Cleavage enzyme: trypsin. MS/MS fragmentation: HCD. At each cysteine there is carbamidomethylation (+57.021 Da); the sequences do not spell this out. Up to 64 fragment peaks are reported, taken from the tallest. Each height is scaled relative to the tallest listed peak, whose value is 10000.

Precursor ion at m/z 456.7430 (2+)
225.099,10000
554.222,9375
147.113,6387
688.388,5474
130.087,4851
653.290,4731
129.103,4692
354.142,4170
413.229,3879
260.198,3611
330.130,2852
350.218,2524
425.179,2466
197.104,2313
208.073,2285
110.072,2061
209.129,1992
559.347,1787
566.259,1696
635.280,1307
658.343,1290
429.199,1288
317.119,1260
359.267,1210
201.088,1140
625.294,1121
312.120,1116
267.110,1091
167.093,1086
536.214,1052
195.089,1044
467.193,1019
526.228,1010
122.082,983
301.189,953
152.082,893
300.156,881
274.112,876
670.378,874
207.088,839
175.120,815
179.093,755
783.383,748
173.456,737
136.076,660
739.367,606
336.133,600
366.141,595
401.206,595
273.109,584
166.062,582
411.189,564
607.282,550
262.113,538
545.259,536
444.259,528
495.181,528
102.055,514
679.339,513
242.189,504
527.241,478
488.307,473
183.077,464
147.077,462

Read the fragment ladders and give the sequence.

Neutral precursor mass: 911.471 Da, from m/z 456.7430 at charge 2+.

y series, C-terminal residue first, counted from water plus a proton (19.018):
y1 147.113: +128.095 = K
y2 260.198: +113.085 = L/I
y3 359.267: +99.069 = V
y4 488.307: +129.040 = E
y5 559.347: +71.040 = A
y6 688.388: +129.041 = E
Spacing between the final y ion and MH+: 224.09 = maybe H + S; order not shown

b series, reading in from the N-terminus, initial value a proton (1.007):
b2 225.099: +224.092 = maybe H + S; order not shown
b3 354.142: +129.043 = E
b4 425.179: +71.037 = A
b5 554.222: +129.043 = E
b6 653.290: +99.068 = V
MH+ - H2O - last b ion: 241.18 = maybe K + L/I; order not shown

Combined: <224.092>EAEVLK. These steps give only the mass of each gap. Any L could be I.

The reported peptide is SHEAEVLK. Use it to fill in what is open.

SH weighs 224.091, for the gap of 224.092.
The whole peptide comes to 911.471 Da, against 911.471 measured.

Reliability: very high, 99%
Matched peaks:
| m/z | ion |
|---|---|
| 225.099 | b(2) |
| 554.222 | b(5) |
| 147.113 | y(1) |
| 688.388 | y(6) |
| 130.087 | y(1)-NH3 |
| 653.290 | b(6) |
| 129.103 | y(1)-H2O |
| 354.142 | b(3) |
| 413.229 | y(7)^2 |
| 260.198 | y(2) |
| 330.130 | int(EAE) |
| 425.179 | b(4) |
| 197.104 | a(2) |
| 110.072 | immonium H |
| 559.347 | y(5) |
| 635.280 | b(6)-H2O |
| 429.199 | int(EAEV) |
| 359.267 | y(3) |
| 201.088 | int(EA) |
| 625.294 | a(6) |
| 312.120 | int(EAE-H2O) |
| 267.110 | int(HE) |
| 536.214 | b(5)-H2O |
| 467.193 | int(HEAE) |
| 526.228 | a(5) |
| 300.156 | int(AEV) |
| 670.378 | y(6)-H2O |
| 207.088 | b(2)-H2O |
| 336.133 | b(3)-H2O |
| 102.055 | immonium E |
| 242.189 | y(2)-H2O |
| 488.307 | y(4) |
| 183.077 | int(EA-H2O) |